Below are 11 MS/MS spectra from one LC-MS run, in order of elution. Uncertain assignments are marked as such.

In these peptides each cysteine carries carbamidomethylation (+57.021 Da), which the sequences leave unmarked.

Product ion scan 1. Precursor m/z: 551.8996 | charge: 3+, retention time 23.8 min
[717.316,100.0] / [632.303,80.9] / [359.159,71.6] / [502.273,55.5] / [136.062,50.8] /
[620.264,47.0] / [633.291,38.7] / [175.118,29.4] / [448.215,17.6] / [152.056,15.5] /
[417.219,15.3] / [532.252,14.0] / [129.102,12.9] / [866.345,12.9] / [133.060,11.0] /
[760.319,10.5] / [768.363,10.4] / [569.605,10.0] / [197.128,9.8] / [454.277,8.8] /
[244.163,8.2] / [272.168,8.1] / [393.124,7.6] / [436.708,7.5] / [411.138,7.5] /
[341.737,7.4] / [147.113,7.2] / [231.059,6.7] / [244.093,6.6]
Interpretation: SRS[Phospho]PASAEAPGDSGER
Confidence: 60%
Could also be: S[Phospho]RSPASAEAPGDSGER, probability 15%; SRSPAS[Phospho]AEAPGDSGER, probability 10%
Identified fragments, assuming the first:
y1 175.118
y7++ 359.159
b3-H2O 393.124
b3 411.138
y4 448.215
y6 620.264
y7 717.316
b8-H3PO4 768.363
b8 866.345

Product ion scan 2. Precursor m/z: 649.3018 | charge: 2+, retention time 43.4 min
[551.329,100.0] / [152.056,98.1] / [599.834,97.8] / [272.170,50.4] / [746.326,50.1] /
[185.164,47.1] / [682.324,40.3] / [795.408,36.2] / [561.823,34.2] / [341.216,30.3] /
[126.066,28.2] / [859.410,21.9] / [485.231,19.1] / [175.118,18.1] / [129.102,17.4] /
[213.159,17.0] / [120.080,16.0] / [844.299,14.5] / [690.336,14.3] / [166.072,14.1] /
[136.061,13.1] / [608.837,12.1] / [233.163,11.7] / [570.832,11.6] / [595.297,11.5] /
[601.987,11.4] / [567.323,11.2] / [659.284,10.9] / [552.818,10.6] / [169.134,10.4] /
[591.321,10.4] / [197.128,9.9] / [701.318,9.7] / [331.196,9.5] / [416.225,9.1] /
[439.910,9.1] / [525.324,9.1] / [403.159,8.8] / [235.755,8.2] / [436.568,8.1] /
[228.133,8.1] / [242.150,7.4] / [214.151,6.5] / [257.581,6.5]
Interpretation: IVQISGNS[Phospho]M[Oxidation]PR
Confidence: 60%
Could also be: IVQIS[Phospho]GNSM[Oxidation]PR, probability 40%
Identified fragments, assuming the first:
y1 175.118
a2 185.164
b2 213.159
y2 272.170
b3 341.216
y6-H3PO4 659.284
y7-H3PO4 746.326
y7 844.299
y8-H3PO4 859.410

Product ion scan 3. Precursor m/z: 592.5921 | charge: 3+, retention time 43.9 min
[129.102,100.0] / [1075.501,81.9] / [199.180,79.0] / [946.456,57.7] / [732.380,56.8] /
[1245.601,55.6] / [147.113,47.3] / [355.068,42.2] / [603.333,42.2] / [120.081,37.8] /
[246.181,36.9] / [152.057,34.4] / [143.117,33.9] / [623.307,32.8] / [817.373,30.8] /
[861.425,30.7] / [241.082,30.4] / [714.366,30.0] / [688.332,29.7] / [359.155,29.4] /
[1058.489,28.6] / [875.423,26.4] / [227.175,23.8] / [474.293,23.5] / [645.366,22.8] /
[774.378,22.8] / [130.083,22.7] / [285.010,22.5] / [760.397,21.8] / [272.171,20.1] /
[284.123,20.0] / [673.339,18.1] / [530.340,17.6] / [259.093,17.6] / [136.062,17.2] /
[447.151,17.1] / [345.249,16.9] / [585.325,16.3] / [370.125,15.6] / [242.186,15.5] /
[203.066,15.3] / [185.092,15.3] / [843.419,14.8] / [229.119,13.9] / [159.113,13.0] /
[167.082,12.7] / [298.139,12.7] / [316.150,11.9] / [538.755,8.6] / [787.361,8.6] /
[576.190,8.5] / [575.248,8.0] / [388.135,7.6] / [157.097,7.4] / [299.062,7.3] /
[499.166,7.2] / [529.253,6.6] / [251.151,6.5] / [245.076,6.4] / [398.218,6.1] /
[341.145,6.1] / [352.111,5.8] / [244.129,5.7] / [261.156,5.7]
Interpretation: LKFS[Phospho]DDEEEEEVVK
Confidence: 99%
Modified residues: phosphorylation on S4 | Monoisotopic mass: 1774.7550 Da | Mass error: -0.3 ppm | Explained intensity: 36%
Identified fragments:
F immonium 120.081
y1-H2O 129.102
y1 147.113
b2 242.186
y2 246.181
y3 345.249
internal EEE-H2O 370.125
internal EEE 388.135
y4 474.293
y5-H2O 585.325
y5 603.333
b6-H3PO4 688.332
y6-H2O 714.366
y6 732.380
b7-H3PO4 817.373
y7-H2O 843.419
y7 861.425

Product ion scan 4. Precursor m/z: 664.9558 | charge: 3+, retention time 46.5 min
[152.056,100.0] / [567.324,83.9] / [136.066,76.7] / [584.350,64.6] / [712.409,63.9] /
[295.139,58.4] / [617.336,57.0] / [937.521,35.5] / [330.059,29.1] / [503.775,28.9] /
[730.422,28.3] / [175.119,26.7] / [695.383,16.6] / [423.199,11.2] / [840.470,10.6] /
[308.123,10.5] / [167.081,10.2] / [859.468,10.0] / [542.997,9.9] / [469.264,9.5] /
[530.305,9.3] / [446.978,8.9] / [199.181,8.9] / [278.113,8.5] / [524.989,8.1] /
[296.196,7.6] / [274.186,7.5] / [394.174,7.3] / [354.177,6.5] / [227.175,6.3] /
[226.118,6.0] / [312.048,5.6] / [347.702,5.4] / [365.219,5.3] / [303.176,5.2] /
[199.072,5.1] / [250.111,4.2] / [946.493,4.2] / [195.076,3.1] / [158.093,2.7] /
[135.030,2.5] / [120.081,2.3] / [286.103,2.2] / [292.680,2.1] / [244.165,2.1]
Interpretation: SGYIS[Phospho]ESENSEISQQVR
Confidence: 50%
Could also be: SGYISES[Phospho]ENSEISQQVR, probability 40%
Identified fragments, assuming the first:
y1-NH3 158.093
y1 175.119
y2 274.186
b3 308.123
y4 530.305
y5 617.336
y6-H2O 712.409
y6 730.422
y7 859.468
y8 946.493

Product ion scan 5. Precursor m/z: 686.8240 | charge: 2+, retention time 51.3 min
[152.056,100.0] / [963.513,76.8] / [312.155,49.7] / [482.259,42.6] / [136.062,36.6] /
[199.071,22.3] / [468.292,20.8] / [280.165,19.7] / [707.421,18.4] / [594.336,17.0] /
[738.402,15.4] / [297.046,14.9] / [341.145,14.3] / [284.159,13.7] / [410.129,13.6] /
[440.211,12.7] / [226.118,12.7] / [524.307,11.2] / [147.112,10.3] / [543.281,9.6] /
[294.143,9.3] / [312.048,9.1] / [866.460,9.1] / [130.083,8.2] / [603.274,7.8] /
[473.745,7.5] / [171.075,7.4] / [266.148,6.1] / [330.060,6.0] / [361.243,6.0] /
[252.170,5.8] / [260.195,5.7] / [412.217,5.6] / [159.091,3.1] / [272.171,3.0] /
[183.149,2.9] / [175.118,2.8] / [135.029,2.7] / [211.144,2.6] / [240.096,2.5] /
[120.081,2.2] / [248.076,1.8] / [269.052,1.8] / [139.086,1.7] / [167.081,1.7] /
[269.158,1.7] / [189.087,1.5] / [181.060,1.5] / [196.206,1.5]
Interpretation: S[Phospho]ELPQDVYTIK
Confidence: 99%
Modified residues: phosphorylation on S1 | Monoisotopic mass: 1371.6323 Da | Mass error: +0.8 ppm | Explained intensity: 51%
Identified fragments:
y1 147.112
internal LP-CO 183.149
b2-H3PO4 199.071
internal LP 211.144
internal PQ 226.118
y2 260.195
a2 269.052
b2 297.046
b3-H3PO4 312.155
internal PQD 341.145
y3 361.243
b3 410.129
internal PQDV 440.211
y8-NH3++ 473.745
y8++ 482.259
y4 524.307
internal PQDVY 603.274
y6 738.402
y7 866.460
y8 963.513

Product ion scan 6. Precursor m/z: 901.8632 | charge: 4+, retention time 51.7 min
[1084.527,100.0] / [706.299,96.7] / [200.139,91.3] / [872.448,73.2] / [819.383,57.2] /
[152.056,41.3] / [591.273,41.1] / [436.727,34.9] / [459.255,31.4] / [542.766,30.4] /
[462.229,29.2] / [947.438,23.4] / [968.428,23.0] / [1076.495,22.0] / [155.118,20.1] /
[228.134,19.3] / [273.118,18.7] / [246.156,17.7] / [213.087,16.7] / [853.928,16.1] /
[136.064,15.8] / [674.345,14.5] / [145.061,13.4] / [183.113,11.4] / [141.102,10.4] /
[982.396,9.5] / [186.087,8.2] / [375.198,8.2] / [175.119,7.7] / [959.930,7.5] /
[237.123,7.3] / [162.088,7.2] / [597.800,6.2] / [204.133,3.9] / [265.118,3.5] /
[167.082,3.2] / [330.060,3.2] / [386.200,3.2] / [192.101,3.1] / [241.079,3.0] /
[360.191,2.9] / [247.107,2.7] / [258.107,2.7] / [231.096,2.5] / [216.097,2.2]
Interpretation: NIDDAS[Phospho]QMDLFHRDSDDDQTEEQLDESEAR
Confidence: 45%
Could also be: NIDDASQMDLFHRDS[Phospho]DDDQTEEQLDESEAR, probability 30%; NIDDASQMDLFHRDSDDDQT[Phospho]EEQLDESEAR, probability 15%
Identified fragments, assuming the first:
y1 175.119
a2 200.139
internal TE-H2O 213.087
b2 228.134
internal TE 231.096
y2 246.156
internal EQ 258.107
y3 375.198
y4 462.229
y5 591.273
y6 706.299
y7 819.383
y8 947.438

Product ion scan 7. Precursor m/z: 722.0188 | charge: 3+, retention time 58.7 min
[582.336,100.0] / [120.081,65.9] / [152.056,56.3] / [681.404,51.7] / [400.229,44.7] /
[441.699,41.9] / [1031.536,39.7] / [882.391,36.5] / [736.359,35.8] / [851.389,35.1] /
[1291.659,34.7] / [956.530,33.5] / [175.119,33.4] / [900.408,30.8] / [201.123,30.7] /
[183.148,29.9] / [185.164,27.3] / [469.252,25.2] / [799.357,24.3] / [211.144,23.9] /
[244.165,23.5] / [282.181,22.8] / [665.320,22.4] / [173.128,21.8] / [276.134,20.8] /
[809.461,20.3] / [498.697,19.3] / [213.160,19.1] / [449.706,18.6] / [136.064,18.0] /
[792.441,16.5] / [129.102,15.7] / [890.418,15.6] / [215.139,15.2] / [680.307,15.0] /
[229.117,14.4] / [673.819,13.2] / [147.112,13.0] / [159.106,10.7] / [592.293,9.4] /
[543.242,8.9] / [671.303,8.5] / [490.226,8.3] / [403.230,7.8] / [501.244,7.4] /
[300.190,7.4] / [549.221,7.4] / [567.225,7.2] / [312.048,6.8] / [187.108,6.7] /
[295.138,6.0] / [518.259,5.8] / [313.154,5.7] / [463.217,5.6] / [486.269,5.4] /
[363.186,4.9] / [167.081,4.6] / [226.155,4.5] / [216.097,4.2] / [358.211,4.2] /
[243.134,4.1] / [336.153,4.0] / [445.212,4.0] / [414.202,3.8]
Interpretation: TPNTEQQTPLFQVIS[Phospho]PQR
Confidence: 99%
Modified residues: phosphorylation on S15 | Monoisotopic mass: 2163.0361 Da | Mass error: -0.7 ppm | Explained intensity: 53%
Identified fragments:
F immonium 120.081
y1 175.119
internal PL-CO 183.148
internal VI-CO 185.164
internal PL 211.144
internal VI 213.160
internal NT 216.097
internal FQ 276.134
b3-H2O 295.138
b3 313.154
internal PLF 358.211
y3 400.229
b4 414.202
y7-H2O++ 445.212
y4-H3PO4 469.252
internal PLFQ 486.269
b5 543.242
y4-H2O 549.221
y4 567.225
y5-H3PO4 582.336
b6 671.303
y5 680.307
y6-H3PO4 681.404
b7 799.357
y7-H3PO4 809.461
b8-H2O 882.391
y7-NH3 890.418
b8 900.408
y8-H3PO4 956.530

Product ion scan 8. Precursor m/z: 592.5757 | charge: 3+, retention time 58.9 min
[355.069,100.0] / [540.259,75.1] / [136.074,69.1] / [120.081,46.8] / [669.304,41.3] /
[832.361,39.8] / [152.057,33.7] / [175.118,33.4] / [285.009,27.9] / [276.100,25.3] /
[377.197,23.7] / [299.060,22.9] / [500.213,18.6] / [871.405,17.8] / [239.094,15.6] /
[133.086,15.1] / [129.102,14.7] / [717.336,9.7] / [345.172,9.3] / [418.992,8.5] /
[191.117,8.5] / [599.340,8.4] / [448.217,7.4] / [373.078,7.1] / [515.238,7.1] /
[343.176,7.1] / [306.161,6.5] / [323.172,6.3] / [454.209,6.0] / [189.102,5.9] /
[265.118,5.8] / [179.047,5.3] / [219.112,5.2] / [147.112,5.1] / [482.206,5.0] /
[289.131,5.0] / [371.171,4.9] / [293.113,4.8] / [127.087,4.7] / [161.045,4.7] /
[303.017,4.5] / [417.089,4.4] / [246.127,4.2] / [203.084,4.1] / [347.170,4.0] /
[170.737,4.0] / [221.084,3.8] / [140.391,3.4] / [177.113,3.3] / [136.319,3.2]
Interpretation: FAQPGS[Phospho]FEYEYAMR
Confidence: 99%
Modified residues: phosphorylation on S6 | Monoisotopic mass: 1774.7062 Da | Mass error: -0.5 ppm | Explained intensity: 48%
Identified fragments:
F immonium 120.081
Y immonium 136.074
y1 175.118
y3++ 189.102
a2 191.117
internal AM 203.084
b2 219.112
internal EY-CO 265.118
y2-NH3 289.131
internal EY 293.113
y2 306.161
b3 347.170
y3 377.197
y4 540.259
y5 669.304
b7-H3PO4 717.336
y6 832.361

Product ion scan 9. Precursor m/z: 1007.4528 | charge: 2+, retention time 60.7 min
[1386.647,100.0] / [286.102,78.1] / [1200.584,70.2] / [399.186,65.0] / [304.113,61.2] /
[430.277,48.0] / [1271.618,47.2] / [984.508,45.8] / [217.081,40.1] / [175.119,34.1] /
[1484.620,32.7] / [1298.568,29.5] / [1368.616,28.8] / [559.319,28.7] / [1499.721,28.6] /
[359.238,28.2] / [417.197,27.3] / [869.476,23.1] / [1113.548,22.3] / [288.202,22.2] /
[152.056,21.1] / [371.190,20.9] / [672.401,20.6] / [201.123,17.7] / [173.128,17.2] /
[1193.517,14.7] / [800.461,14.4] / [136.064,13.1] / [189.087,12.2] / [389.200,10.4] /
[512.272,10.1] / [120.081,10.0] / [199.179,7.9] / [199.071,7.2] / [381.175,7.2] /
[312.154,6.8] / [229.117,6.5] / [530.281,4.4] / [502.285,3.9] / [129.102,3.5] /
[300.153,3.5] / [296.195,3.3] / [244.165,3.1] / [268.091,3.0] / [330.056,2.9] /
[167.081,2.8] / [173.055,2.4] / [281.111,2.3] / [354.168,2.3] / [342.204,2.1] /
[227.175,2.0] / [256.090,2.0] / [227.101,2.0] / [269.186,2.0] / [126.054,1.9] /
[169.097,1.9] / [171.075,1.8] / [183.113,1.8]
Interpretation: SESLIDASEDS[Phospho]QLEAAIR
Confidence: 99%
Modified residues: phosphorylation on S11 | Monoisotopic mass: 2012.8940 Da | Mass error: -1.4 ppm | Explained intensity: 89%
Identified fragments:
internal SL-CO 173.128
y1 175.119
internal SL-H2O 183.113
a2 189.087
b2-H2O 199.071
internal LI-CO 199.179
internal SL 201.123
b2 217.081
internal LI 227.175
internal ID 229.117
b3-H2O 286.102
y2 288.202
internal IDA 300.153
b3 304.113
internal LID 342.204
y3 359.238
internal QLE 371.190
a4 389.200
b4-H2O 399.186
b4 417.197
y4 430.277
a5 502.285
b5-H2O 512.272
b5 530.281
y5 559.319
y6 672.401
y7 800.461
y8-H3PO4 869.476
y9-H3PO4 984.508
y10-H3PO4 1113.548
y10-H2O 1193.517
y11-H3PO4 1200.584
y12-H3PO4 1271.618
y11 1298.568
y13-H3PO4 1386.647
y13 1484.620
y14-H3PO4 1499.721

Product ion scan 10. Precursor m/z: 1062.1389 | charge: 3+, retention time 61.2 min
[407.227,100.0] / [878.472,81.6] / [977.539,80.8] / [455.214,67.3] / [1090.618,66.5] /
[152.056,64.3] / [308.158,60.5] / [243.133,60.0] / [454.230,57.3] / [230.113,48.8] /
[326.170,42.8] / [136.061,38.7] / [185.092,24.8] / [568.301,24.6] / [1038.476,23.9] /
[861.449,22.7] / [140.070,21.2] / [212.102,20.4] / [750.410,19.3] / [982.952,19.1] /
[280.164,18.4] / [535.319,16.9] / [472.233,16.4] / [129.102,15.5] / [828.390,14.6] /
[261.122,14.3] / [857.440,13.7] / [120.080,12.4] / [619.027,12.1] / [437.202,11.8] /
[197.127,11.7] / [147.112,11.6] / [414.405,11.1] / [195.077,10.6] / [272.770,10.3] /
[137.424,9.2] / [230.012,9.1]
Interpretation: QTLELCTFEEGS[Phospho]QMDNMLVQTNKPYK
Confidence: 85%
Could also be: QTLELCT[Phospho]FEEGSQMDNMLVQTNKPYK, probability 5%
Modified residues: phosphorylation on S12 | Monoisotopic mass: 3183.3964 Da | Mass error: -0.5 ppm | Explained intensity: 68%
Identified fragments, assuming the first:
F immonium 120.080
y1-H2O 129.102
y1 147.112
b2-H2O 212.102
b2 230.113
internal LE 243.133
internal PY 261.122
b3-NH3 326.170
y3 407.227
b4-H2O 454.230
b4-NH3 455.214
b4 472.233
y4 535.319
y6 750.410
b7-H2O 828.390
y7-NH3 861.449
y7 878.472
y8 977.539
y17-H3PO4++ 982.952
y9 1090.618

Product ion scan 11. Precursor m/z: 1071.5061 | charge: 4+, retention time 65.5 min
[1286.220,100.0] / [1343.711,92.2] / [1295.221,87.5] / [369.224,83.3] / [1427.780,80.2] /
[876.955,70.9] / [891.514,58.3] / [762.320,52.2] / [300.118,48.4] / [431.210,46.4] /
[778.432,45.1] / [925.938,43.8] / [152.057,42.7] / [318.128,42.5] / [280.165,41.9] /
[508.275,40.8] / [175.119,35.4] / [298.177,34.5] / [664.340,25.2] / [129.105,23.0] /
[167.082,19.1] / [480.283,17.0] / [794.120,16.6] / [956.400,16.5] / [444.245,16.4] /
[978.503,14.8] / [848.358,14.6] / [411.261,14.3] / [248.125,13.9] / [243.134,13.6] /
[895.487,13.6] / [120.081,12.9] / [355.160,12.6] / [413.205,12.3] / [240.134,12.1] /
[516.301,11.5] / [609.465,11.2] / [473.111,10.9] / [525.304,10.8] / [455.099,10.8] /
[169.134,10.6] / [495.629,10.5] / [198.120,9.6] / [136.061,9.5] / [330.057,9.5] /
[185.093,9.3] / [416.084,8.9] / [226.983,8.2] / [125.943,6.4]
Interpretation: TSELLSGM[Oxidation]GVSALEKEEPDSENIPQELLSNLGHPES[Phospho]PPR
Confidence: 60%
Could also be: something else, probability 40%
Identified fragments:
y1 175.119
b3-H2O 300.118
b3 318.128
internal PQE 355.160
y3 369.224
b4-H2O 413.205
b4 431.210
y6-H3PO4 664.340
y6 762.320
y16-H3PO4++ 876.955
y16++ 925.938
y8 956.400

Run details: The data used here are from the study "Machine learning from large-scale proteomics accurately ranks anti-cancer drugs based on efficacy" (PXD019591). Species sampled: Homo sapiens. Experimental condition: material: cancer cell line. Proteolytic enzyme: trypsin. These spectra were measured on Q Exactive Plus.